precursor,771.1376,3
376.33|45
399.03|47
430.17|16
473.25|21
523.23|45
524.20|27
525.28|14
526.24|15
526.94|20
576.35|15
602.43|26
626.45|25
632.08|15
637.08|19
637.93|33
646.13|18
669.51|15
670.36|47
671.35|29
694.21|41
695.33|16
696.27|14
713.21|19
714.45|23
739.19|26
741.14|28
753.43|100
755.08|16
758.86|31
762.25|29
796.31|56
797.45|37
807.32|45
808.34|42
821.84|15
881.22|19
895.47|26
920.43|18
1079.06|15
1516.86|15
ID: [TMT6plex]-LSPVSPALGVLQLHFFK[TMT6plex] (0.99)
Molecular formula: C106[13C]8H181N23[15N]2O25
Theoretical neutral mass: 2310.3870 Da
Error: +1.7 ppm
Cleavages seen: 11 of 16
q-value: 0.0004
Order taken from the database: L1-S2, P3-V4, P6-A7, L8-G9, L11-Q12
Identified fragments: 376.33 y1; 523.23 y2; 670.36 y3; 807.32 y4; 920.43 y5; 430.17 b2; 626.45 b4; 713.21 b5; 881.22 b7; 526.24 b9 2+; 576.35 b10 2+; 753.43 b13 2+; 821.84 b14 2+; 895.47 b15 2+

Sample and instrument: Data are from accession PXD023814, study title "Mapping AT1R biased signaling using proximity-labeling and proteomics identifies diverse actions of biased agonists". The sample material stems from Homo sapiens. Sample conditions: material: cells (streptavidin-enriched proximity-labeled proteins); genotype: doxycycline-inducible AT1R-APEX overexpression; extract: biotin-streptavidin enrichment; method: TMT multiplexed labeling, Orbitrap. The proteins were cleaved with trypsin. These are CID spectra. MS2 resolution: low (0.5 m/z tolerance).